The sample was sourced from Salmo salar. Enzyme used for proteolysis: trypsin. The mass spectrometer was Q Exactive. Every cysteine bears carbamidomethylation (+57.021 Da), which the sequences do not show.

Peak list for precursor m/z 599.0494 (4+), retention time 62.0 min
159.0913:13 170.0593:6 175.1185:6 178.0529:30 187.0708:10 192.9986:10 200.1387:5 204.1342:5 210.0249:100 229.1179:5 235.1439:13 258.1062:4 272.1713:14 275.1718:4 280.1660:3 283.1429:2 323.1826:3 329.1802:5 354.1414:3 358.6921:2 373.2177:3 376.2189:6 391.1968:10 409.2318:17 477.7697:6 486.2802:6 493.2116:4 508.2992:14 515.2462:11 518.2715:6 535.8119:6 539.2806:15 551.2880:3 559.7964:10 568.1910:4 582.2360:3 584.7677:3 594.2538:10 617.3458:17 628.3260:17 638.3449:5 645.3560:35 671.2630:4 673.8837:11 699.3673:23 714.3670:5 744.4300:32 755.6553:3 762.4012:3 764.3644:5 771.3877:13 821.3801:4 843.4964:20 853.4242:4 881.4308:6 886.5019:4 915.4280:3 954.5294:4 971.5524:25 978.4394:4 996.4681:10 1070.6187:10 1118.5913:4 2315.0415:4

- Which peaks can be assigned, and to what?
  175.1185 = y1 +R, 272.1713 = y2 +P, 409.2318 = y3 +H, 508.2992 = y4 +V, 645.3560 = y5 +H, 323.1826 = y5^2, 744.4300 = y6 +V, 843.4964 = y7 +V, 971.5524 = y8 +Q, 486.2802 = y8^2, 1070.6187 = y9 +V, 535.8119 = y9^2, 617.3458 = y10^2 +Y, 673.8837 = y11^2 +L, 628.3260 = y5-NH3, 954.5294 = y8-NH3, 477.7697 = y8-NH3^2, 283.1429 = b3-H2O, 671.2630 = b7-H2O, 391.1968 = int. YVQ

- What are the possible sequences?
  QTASEDGEQTLYVQVVHVHPR (0.99)

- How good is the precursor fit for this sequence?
  m/z (calc) = 599.0516; error = -3.6 ppm.

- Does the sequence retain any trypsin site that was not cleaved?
  Missed sites: 0.